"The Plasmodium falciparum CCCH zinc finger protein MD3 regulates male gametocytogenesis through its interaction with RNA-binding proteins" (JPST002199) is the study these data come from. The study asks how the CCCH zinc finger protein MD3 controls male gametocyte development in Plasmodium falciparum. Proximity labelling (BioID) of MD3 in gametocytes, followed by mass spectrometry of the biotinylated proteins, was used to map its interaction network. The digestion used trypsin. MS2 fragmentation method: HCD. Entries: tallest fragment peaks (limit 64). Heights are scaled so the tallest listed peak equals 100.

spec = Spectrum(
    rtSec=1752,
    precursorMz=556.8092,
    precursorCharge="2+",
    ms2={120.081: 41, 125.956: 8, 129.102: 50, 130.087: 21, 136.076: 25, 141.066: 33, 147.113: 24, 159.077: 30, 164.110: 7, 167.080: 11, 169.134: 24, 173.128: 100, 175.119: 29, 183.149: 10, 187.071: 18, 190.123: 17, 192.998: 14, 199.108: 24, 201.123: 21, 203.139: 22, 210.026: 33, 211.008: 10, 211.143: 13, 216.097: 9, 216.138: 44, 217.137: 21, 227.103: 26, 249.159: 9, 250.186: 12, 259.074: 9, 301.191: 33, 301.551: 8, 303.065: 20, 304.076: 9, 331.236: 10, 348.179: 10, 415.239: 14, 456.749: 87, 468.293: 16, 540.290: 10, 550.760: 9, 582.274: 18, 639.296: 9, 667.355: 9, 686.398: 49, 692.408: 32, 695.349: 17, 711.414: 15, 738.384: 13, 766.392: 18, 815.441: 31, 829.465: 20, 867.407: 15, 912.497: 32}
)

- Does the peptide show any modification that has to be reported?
  No modifications to list.

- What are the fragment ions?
  147.113  y1
331.236  y3
468.293  y4
686.398  y6
815.441  y7
912.497  y8
456.749  y8++
201.123  b2
129.102  y1-H2O
130.087  y1-NH3
173.128  a2
695.349  int. PEAFHL
120.081  Imm-F

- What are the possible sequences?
  SLPEAFHLAK (99%)

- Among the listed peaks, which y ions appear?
  y1, y3, y4, y6, y7 and y8.

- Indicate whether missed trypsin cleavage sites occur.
  None.

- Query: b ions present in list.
  b2.